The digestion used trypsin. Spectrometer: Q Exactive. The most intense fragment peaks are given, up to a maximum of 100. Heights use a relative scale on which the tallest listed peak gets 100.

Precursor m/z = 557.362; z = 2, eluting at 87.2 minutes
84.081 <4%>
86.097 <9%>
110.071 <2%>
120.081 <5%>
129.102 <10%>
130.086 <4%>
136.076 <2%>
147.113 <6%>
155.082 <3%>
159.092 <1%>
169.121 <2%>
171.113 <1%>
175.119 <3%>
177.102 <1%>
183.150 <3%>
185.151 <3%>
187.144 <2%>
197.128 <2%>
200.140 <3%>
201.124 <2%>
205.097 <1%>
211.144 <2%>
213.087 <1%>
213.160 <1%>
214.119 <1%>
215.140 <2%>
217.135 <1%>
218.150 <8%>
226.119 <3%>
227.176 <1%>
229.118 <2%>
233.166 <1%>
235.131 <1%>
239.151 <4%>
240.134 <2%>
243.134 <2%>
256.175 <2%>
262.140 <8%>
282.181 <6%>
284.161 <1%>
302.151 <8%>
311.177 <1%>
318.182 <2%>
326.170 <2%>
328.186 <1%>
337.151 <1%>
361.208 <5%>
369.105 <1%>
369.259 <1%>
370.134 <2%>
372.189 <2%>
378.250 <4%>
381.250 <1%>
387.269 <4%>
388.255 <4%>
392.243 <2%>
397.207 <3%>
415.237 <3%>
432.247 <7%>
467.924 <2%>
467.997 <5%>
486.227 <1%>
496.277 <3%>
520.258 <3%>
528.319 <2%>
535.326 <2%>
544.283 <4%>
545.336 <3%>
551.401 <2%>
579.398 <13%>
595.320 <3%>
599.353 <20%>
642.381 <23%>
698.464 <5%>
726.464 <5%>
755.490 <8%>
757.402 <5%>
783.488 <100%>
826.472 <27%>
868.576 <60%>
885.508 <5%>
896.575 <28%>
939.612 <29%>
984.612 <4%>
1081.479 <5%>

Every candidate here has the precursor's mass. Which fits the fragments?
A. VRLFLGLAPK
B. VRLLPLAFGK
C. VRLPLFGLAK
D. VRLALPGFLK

Which one? C, VRLPLFGLAK.

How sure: 99%
Fragment ions:
147.113: y1
218.150: y2
388.255: y4
535.326: y5
256.175: b2
369.259: b3
579.398: b5
726.464: b6
783.488: b7
392.243: b7++
896.575: b8
129.102: y1-H2O
130.086: y1-NH3
200.140: y2-H2O
201.124: y2-NH3
239.151: b2-NH3
551.401: a5
755.490: a7
868.576: a8
318.182: internal LFG
415.237: internal PLFG
528.319: internal PLFGL
599.353: internal PLFGLA
84.081: imm(K-NH3)
86.097: imm(L/I)
120.081: imm(F)